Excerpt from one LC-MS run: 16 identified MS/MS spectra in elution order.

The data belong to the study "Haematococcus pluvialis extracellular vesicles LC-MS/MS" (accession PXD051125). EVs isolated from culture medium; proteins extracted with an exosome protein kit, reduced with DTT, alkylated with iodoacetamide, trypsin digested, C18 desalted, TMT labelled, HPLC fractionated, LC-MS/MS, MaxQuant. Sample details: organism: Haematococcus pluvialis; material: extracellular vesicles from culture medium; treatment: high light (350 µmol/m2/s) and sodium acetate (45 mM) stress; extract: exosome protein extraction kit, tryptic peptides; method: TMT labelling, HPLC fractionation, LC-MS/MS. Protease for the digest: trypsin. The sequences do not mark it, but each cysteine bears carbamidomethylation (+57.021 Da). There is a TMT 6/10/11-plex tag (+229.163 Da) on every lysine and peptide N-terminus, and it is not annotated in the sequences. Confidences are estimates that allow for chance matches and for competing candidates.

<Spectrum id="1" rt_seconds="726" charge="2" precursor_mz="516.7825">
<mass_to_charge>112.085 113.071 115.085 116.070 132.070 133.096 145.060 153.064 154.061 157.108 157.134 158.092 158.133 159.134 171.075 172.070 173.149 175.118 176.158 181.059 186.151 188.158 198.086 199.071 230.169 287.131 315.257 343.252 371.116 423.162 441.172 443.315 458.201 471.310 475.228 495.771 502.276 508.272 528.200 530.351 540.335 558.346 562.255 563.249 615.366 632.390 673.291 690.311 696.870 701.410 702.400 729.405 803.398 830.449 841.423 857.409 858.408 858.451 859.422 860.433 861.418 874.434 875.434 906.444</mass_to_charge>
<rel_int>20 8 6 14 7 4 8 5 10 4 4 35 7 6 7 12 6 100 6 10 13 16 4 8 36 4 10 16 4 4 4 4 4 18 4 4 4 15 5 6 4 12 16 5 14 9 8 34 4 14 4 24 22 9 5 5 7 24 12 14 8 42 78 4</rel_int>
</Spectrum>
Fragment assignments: 175.12 = y1, 475.23 = y4, 562.26 = y5, 690.31 = y6, 343.25 = b1, 471.31 = b2, 558.35 = b3, 615.37 = b4, 729.41 = b5, 858.45 = b6, 157.11 = y1-H2O, 158.09 = y1-NH3, 287.13 = y2-NH3, 458.20 = y4-NH3, 673.29 = y6-NH3, 540.34 = b3-H2O, 841.42 = b6-NH3, 315.26 = a1, 443.32 = a2, 530.35 = a3, 701.41 = a5, 830.45 = a6, 508.27 = prec-NH3++, 145.06 = int. SG, 172.07 = int. GN, 112.09 = R-NH3 immonium, 230.17 = cleaved tag
Call: LQSGNER (secure, 99%)
Elemental formula: C39[13C]4H74N13[15N]O15
Share of listed intensity explained: 55%
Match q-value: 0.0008
Protein: Protein SDA1 (HaLaN_20026, A0A699ZIH2)

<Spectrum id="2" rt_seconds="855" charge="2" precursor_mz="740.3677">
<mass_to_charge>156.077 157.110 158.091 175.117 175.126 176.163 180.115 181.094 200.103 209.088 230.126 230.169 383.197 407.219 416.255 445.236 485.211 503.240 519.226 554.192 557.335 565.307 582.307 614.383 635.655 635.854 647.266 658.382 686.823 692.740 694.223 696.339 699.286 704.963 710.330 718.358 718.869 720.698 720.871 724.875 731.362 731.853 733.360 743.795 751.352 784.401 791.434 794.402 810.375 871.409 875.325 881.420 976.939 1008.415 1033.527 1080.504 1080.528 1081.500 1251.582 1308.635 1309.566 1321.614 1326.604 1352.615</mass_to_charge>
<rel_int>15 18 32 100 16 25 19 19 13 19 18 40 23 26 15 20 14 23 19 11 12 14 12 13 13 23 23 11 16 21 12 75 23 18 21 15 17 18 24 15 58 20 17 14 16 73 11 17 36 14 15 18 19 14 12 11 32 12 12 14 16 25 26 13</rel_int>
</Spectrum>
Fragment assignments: 175.12 = y1, 784.40 = y7, 696.34 = b4, 810.38 = b5, 881.42 = b6, 1080.53 = b8, 158.09 = y1-NH3, 383.20 = y3-NH3, 582.31 = y5-NH3, 731.36 = prec-H2O++, 731.85 = prec-NH3++, 230.17 = cleaved tag
Call: TSYDNAAQPQR (secure, 98%)
Elemental formula: C59[13C]4H99N18[15N]O22
Share of listed intensity explained: 37%
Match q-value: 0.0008
Protein: Mutant dextransucrase (HaLaN_09411, A0A699ZDD6)

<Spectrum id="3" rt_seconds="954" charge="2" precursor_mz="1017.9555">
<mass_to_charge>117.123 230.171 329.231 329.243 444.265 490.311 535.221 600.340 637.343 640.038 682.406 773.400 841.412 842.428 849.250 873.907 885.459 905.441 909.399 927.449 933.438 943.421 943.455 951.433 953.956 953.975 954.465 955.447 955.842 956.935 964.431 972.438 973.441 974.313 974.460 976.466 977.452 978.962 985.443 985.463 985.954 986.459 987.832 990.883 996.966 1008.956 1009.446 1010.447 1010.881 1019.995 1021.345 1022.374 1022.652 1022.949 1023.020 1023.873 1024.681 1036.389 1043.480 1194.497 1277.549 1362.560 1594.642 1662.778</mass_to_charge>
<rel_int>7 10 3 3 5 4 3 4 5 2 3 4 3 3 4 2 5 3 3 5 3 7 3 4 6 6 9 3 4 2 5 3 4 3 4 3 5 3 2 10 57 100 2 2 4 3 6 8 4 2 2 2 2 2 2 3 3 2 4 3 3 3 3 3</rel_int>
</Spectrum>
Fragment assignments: 490.31 = y2, 637.34 = y3, 841.41 = y5, 329.24 = b1, 444.27 = b2, 773.40 = b6, 933.44 = b7, 1194.50 = b9, 1277.55 = b10-CH4SO, 905.44 = a7, 985.95 = prec-CH4SO++, 1008.96 = prec-H2O++, 1009.45 = prec-NH3++, 230.17 = cleaved tag, 986.46 = prec-CH4SO++ isotope
Call: VDGGNTCCTM(+15.99)GM(+15.99)NK (probable, 90%)
Elemental formula: C73[13C]8H137N21[15N]2O29S4
Share of listed intensity explained: 54%
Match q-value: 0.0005

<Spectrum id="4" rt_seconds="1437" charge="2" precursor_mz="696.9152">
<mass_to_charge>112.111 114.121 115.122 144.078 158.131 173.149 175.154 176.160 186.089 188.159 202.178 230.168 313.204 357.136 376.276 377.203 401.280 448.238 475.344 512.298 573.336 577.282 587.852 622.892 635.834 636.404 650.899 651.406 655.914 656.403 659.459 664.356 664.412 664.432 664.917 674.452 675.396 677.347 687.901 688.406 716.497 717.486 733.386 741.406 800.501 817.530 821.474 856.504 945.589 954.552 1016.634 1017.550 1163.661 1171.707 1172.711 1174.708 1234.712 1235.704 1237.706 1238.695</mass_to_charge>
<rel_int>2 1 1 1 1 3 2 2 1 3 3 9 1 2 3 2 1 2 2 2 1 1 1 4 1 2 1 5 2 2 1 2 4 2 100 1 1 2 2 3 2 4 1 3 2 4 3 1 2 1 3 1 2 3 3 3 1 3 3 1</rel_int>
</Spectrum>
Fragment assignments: 376.28 = y1, 475.34 = y2, 659.46 = y4, 716.50 = y5, 817.53 = y6, 945.59 = y7, 1016.63 = y8, 377.20 = b1, 448.24 = b2, 677.35 = b4, 1017.55 = b8, 800.50 = y6-NH3, 512.30 = b3-CH4SO, 741.41 = b6-CH4SO, 664.92 = prec-CH4SO++, 687.90 = prec-H2O++, 688.41 = prec-NH3++, 230.17 = cleaved tag
Call: M(+15.99)AQTGALVK (probable, 90%)
Elemental formula: C55[13C]8H111N13[15N]2O17S
Share of listed intensity explained: 62%
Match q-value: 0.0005

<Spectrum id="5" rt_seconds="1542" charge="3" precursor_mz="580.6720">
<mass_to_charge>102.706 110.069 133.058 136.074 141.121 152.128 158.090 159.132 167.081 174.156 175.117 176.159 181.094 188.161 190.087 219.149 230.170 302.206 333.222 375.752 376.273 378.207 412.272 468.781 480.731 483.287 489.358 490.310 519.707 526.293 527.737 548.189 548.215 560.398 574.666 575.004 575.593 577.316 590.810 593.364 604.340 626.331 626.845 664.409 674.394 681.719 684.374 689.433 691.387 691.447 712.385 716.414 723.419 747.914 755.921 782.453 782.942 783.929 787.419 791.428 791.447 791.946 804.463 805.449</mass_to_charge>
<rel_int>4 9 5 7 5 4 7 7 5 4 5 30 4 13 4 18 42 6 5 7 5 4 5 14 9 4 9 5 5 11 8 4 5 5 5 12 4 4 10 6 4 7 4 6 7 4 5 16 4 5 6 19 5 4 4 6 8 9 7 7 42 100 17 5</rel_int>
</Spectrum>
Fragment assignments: 376.27 = y1, 489.36 = y2, 560.40 = y3, 689.43 = y4, 804.46 = y5, 674.39 = y8++, 375.75 = b2++, 468.78 = b4++, 526.29 = b5++, 590.81 = b6++, 626.33 = b7++, 574.67 = prec-H2O+++, 575.00 = prec-NH3+++, 136.07 = Y immonium, 230.17 = cleaved tag
Call: YKADDEALK (secure, 99%)
Elemental formula: C70[13C]12H133N14[15N]3O23
Share of listed intensity explained: 28%
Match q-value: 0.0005

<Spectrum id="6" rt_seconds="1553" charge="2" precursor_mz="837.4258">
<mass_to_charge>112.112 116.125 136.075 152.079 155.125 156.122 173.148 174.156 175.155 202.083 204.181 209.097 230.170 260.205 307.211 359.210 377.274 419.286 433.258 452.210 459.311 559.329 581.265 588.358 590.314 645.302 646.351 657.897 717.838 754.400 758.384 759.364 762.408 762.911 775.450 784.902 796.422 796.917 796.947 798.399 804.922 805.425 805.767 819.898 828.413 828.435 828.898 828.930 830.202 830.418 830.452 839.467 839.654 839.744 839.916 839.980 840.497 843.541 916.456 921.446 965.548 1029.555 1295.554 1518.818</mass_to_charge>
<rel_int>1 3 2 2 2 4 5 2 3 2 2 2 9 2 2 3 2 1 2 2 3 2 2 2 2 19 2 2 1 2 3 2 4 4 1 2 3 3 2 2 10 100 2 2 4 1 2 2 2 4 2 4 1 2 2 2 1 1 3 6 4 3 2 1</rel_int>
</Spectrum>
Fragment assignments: 916.46 = y5, 1029.56 = y6, 359.21 = b1, 645.30 = b4, 758.38 = b5, 921.45 = b6, 459.31 = y2-CH4SO, 965.55 = y6-CH4SO, 805.43 = prec-CH4SO++, 828.41 = prec-H2O++, 828.90 = prec-NH3++, 136.08 = Y immonium, 230.17 = cleaved tag
Call: EGNDLYTEM(+15.99)K (probable, 90%)
Elemental formula: C66[13C]8H118N14[15N]2O25S
Share of listed intensity explained: 57%
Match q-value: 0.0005
Protein: ATP synthase subunit beta, chloroplastic (atpB, A0A0S2IDH6)

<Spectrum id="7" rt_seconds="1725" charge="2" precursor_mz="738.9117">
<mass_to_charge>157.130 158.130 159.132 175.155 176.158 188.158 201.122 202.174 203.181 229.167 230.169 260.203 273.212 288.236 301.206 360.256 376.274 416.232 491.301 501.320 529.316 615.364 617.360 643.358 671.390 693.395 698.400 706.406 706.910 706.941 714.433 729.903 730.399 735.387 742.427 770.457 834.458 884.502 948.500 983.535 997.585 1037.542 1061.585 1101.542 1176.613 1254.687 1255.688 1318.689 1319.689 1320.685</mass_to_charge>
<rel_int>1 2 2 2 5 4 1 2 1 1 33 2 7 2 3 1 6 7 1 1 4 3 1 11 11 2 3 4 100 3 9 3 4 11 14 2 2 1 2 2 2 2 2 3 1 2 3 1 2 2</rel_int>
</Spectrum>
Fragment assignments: 376.27 = y1, 491.30 = y2, 735.39 = y4, 834.46 = y5, 948.50 = y6, 1061.59 = y7, 1176.61 = y8, 301.21 = b1, 416.23 = b2, 529.32 = b3, 643.36 = b4, 742.43 = b5, 1101.54 = b8, 671.39 = y4-CH4SO, 770.46 = y5-CH4SO, 884.50 = y6-CH4SO, 997.59 = y7-CH4SO, 1037.54 = b8-CH4SO, 273.21 = a1, 501.32 = a3, 615.36 = a4, 714.43 = a5, 706.91 = prec-CH4SO++, 729.90 = prec-H2O++, 730.40 = prec-NH3++, 230.17 = cleaved tag
Call: ADLNVPM(+15.99)DK (secure, 99%)
Elemental formula: C58[13C]8H111N13[15N]2O20S
Share of listed intensity explained: 83%
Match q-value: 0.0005

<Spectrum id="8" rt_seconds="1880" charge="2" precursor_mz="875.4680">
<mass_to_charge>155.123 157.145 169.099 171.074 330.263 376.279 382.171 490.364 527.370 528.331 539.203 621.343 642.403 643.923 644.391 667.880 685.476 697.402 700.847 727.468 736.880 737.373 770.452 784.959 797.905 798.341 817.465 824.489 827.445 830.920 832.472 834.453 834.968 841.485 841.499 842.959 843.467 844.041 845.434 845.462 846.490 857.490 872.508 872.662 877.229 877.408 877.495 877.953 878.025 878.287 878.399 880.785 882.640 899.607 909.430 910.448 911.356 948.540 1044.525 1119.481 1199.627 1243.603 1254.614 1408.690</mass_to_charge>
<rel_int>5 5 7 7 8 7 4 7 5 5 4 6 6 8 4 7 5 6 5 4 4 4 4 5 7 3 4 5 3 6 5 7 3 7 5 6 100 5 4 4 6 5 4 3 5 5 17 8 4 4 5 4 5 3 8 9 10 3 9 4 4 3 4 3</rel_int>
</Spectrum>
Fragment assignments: 376.28 = y1, 909.43 = y5, 527.37 = b3, 642.40 = b4, 770.45 = b5, 841.50 = b6, 845.43 = y5-CH4SO, 1044.53 = y7-CH4SO, 843.47 = prec-CH4SO++
Call: LLADQAPECM(+15.99)K (probable, 90%)
Elemental formula: C69[13C]8H130N16[15N]2O23S2
Share of listed intensity explained: 33%
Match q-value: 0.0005
Protein: Flap endonuclease 1 (HaLaN_04374, A0A699YQT3)

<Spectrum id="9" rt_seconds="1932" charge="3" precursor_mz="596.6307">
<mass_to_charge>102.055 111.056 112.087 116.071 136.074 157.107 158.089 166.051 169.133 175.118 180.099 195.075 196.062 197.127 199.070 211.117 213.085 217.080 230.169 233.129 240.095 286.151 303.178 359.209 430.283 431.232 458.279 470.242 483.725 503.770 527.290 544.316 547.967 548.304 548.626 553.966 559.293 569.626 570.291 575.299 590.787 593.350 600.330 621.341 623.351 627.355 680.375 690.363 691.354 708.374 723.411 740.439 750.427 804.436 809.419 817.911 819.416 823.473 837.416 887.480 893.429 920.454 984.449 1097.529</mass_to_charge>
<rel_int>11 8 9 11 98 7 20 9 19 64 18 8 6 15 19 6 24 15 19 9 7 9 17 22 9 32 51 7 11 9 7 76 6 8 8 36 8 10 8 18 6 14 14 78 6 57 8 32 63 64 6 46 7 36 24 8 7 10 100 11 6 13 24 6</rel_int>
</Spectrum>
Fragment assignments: 175.12 = y1, 303.18 = y2, 431.23 = y3, 544.32 = y4, 691.35 = y5, 804.44 = y6, 359.21 = b1, 458.28 = b2, 621.34 = b3, 708.37 = b4, 837.42 = b5, 984.45 = b6, 1097.53 = b7, 157.11 = y1-H2O, 158.09 = y1-NH3, 286.15 = y2-NH3, 527.29 = y4-NH3, 627.36 = y5-CH4SO, 740.44 = y6-CH4SO, 690.36 = b4-H2O, 819.42 = b5-H2O, 920.45 = b6-CH4SO, 430.28 = a2, 593.35 = a3, 680.38 = a4, 809.42 = a5, 575.30 = prec-CH4SO+++, 199.07 = int. SE-H2O, 217.08 = int. SE, 102.06 = E immonium, 112.09 = R-NH3 immonium, 136.07 = Y immonium, 230.17 = cleaved tag
Call: EVYSEM(+15.99)LM(+15.99)LQQR (secure, 99%)
Elemental formula: C73[13C]4H127N18[15N]O25S2
Share of listed intensity explained: 77%
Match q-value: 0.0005
Protein: GOLD domain-containing protein (HaLaN_18790, A0A699ZFH5)

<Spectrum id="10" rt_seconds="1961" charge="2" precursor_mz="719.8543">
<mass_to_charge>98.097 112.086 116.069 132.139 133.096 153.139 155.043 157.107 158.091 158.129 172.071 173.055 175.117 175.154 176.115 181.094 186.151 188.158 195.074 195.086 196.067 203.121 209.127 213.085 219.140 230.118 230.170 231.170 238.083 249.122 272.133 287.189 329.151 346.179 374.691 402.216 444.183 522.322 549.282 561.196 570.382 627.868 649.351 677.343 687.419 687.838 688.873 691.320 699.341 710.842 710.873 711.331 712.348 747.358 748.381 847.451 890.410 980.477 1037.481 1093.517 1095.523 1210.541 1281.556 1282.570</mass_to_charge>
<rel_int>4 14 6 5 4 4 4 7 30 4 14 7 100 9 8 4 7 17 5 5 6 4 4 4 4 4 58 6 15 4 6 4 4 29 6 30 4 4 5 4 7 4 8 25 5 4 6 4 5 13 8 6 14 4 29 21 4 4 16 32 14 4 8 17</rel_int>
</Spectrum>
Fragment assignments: 175.12 = y1, 346.18 = y3, 691.32 = y6, 890.41 = y9, 1037.48 = y10, 287.19 = b1, 402.22 = b2, 549.28 = b3, 677.34 = b5, 748.38 = b6, 847.45 = b7, 1093.52 = b9, 157.11 = y1-H2O, 158.09 = y1-NH3, 272.13 = y2-NH3, 329.15 = y3-NH3, 444.18 = y4-NH3, 649.35 = a5, 710.84 = prec-H2O++, 711.33 = prec-NH3++, 172.07 = int. GN, 173.06 = int. DG, 112.09 = R-NH3 immonium, 230.17 = cleaved tag
Call: GDFGAAVMDGNR (secure, 99%)
Elemental formula: C57[13C]4H96N17[15N]O20S
Share of listed intensity explained: 65%
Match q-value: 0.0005
Protein: Uncharacterized protein (HaLaN_23662, A0A699ZSM4)

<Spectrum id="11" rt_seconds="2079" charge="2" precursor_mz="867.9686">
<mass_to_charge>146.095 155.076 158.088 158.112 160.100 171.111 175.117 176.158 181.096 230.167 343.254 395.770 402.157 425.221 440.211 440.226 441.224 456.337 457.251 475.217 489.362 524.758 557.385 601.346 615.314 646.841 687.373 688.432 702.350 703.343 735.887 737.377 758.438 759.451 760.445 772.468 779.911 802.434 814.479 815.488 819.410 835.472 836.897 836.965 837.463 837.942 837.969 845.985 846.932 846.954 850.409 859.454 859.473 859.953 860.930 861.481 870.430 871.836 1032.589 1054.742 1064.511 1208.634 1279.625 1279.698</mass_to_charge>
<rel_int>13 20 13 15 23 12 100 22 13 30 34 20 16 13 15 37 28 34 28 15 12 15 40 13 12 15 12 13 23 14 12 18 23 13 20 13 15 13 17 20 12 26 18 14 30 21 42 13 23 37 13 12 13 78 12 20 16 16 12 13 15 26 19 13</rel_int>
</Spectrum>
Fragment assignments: 175.12 = y1, 457.25 = y4, 615.31 = y6, 702.35 = y7, 1064.51 = y10, 343.25 = b1, 456.34 = b2, 557.39 = b3, 772.47 = b5, 440.23 = y4-NH3, 859.45 = prec-NH3++, 230.17 = cleaved tag
Call: LITNTFNSSAPGQR (secure, 99%)
Elemental formula: C72[13C]4H124N21[15N]O24
Share of listed intensity explained: 28%
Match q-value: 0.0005
Protein: Uncharacterized protein (HaLaN_08841, A0A699YTA4)

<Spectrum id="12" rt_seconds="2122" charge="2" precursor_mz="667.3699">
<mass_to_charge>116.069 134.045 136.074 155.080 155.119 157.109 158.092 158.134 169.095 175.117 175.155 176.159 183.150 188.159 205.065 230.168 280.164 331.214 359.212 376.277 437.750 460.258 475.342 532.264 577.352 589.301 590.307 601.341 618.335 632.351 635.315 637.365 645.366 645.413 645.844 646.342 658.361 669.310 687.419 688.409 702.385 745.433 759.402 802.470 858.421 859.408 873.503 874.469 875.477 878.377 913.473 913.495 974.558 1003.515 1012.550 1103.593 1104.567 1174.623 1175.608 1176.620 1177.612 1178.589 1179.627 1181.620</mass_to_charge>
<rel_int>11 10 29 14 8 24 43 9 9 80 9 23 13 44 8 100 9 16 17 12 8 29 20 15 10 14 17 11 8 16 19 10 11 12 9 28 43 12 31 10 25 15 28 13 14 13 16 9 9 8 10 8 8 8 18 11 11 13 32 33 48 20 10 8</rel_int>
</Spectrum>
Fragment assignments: 175.12 = y1, 632.35 = y6, 745.43 = y7, 874.47 = y8, 437.75 = y8++, 1003.52 = y9, 331.21 = b1, 460.26 = b2, 589.30 = b3, 702.39 = b4, 759.40 = b5, 913.47 = b7, 1012.55 = b8, 157.11 = y1-H2O, 158.09 = y1-NH3, 658.36 = prec-H2O++, 230.17 = cleaved tag, 875.48 = y8 isotope
Call: TEEIGPGVFR (secure, 99%)
Elemental formula: C57[13C]4H97N14[15N]O18
Share of listed intensity explained: 41%
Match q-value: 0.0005
Protein: Uncharacterized protein (HaLaN_07421, A0A699YPE7)

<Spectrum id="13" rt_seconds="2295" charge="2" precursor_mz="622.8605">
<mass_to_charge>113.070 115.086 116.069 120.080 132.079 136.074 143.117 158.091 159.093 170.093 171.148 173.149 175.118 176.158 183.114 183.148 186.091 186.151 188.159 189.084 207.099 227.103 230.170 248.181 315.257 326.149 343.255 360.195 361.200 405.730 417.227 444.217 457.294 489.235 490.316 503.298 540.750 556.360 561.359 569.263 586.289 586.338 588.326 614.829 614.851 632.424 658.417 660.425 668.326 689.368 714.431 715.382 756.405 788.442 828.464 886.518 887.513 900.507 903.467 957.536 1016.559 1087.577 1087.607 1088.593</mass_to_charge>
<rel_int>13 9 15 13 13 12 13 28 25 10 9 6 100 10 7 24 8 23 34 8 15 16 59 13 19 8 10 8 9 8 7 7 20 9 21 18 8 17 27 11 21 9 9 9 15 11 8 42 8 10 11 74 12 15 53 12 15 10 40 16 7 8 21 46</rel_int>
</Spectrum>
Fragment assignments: 175.12 = y1, 588.33 = y5, 689.37 = y6, 788.44 = y7, 887.51 = y8, 457.29 = b2, 556.36 = b3, 714.43 = b5, 900.51 = b6, 957.54 = b7, 158.09 = y1-NH3, 159.09 = W immonium, 230.17 = cleaved tag
Call: QVVTGWGLR (probable, 90%)
Elemental formula: C54[13C]4H94N15[15N]O14
Share of listed intensity explained: 29%
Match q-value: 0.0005
Protein: Alanine-glyoxylate transaminase/(R)-3-amino-2-methylpropionate-pyruvate transaminase (HaLaN_21172, A0A699ZXT5)

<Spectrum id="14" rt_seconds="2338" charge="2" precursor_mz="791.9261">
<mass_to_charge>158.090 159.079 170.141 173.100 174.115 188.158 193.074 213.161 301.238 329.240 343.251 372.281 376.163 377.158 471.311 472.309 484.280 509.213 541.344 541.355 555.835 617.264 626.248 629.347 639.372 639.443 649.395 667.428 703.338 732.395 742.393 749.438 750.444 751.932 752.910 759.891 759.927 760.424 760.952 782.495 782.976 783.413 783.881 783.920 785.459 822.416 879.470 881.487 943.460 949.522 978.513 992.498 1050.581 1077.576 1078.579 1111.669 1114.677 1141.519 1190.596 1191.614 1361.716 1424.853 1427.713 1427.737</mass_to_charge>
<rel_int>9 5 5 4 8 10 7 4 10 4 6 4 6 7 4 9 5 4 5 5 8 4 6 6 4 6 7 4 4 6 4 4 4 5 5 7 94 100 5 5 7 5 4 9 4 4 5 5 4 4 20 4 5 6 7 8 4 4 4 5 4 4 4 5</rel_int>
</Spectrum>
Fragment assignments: 1141.52 = y10, 329.24 = b1, 749.44 = b5, 978.51 = b7, 1077.58 = b8, 158.09 = y1-NH3, 376.16 = y3-NH3, 541.34 = y5-CH4SO, 703.34 = y6-NH3, 301.24 = a1, 759.93 = prec-CH4SO++, 783.41 = prec-NH3++, 760.42 = prec-CH4SO++ isotope, 1078.58 = b8 isotope
Call: VLSGYNDVIM(+15.99)AR (probable, 90%)
Elemental formula: C66[13C]4H116N17[15N]O21S
Share of listed intensity explained: 51%
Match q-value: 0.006
Protein: ornithine carbamoyltransferase (HaLaN_18587, A0A699ZGG2)

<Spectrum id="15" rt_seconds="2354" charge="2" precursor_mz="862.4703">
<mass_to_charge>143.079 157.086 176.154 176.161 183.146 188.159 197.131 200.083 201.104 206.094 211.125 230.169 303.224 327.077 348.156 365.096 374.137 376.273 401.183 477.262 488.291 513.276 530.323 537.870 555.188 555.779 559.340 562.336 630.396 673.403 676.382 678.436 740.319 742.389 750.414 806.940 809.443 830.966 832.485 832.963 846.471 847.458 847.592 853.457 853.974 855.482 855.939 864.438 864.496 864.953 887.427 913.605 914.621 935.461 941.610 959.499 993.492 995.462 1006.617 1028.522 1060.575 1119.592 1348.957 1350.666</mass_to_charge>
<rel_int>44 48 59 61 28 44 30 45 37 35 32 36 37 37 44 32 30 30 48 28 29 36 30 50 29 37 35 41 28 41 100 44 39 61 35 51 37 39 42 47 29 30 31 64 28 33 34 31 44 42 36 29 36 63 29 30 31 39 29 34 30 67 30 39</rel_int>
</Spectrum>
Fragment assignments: 376.27 = y1, 676.38 = y5, 1060.58 = y9, 864.44 = b6, 935.46 = b7, 1119.59 = b9, 530.32 = y3-H2O, 853.46 = prec-H2O++, 230.17 = cleaved tag
Call: SEAFEAAIAGGDK (secure, 98%)
Elemental formula: C70[13C]8H124N16[15N]2O25
Share of listed intensity explained: 18%
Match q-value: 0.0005

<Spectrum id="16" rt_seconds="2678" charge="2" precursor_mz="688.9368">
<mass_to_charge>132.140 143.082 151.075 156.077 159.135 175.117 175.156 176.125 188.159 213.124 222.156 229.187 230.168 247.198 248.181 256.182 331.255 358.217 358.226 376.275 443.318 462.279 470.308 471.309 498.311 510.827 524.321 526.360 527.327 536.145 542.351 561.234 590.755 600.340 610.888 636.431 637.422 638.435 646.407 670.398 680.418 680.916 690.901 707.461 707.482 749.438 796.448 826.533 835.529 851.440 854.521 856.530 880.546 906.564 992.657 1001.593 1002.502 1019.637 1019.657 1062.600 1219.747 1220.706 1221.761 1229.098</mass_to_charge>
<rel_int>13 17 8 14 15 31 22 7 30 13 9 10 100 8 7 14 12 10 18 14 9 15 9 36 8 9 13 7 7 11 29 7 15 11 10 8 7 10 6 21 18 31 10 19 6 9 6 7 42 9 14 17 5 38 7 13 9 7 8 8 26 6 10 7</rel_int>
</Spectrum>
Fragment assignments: 376.28 = y1, 636.43 = y3, 707.46 = y4, 835.53 = y5, 906.56 = y6, 1019.64 = y7, 358.23 = b1, 471.31 = b2, 542.35 = b3, 670.40 = b4, 854.52 = b6, 1001.59 = b7, 443.32 = a2, 826.53 = a6, 680.42 = prec-NH3++, 230.17 = cleaved tag
Call: QLAQALFK (secure, 99%)
Elemental formula: C59[13C]8H111N13[15N]2O15
Share of listed intensity explained: 41%
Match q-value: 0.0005
Protein: Qa-SNARE protein, Tlg2/syntaxin16-family (HaLaN_03486, A0A699YZF9)